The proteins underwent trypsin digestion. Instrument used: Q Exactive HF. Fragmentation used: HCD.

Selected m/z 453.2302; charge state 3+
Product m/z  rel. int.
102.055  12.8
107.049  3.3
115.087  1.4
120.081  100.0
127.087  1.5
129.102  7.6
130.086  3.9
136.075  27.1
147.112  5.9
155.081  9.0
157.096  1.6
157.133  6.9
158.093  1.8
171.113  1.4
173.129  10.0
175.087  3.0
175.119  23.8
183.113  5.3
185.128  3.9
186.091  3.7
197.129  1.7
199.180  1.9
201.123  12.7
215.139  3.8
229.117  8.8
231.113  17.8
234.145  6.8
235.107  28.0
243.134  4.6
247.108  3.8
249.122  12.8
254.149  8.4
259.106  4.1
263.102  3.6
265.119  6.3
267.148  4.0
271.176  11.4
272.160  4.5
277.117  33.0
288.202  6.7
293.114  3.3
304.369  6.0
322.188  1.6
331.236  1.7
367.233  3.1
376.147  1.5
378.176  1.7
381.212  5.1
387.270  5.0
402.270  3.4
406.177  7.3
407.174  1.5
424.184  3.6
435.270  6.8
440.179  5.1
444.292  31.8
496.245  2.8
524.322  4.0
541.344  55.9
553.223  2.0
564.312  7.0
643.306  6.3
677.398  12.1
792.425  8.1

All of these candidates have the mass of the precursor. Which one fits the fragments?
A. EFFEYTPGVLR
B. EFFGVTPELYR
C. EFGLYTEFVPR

EFFEYTPGVLR, choice A. For the b and y ions, the match counts are 9 for A, 3 for B and 2 for C.

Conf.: secure
Interpreted peaks: a(1) 102.055, immonium F 120.081, internal PG-CO 127.087, internal GV-CO 129.102, immonium Y 136.075, internal PG 155.081, internal GV 157.096, y(1)-NH3 158.093, y(1) 175.119, internal YT-H2O 247.108, a(2) 249.122, internal PGV 254.149, b(2)-H2O 259.106, internal YT 265.119, y(5)++ 271.176, b(2) 277.117, y(2) 288.202, internal EY 293.114, internal PGVL 367.233, y(3) 387.270, b(3)-H2O 406.177, b(3) 424.184, internal FEY 440.179, y(4) 444.292, y(5)-NH3 524.322, y(5) 541.344, b(4) 553.223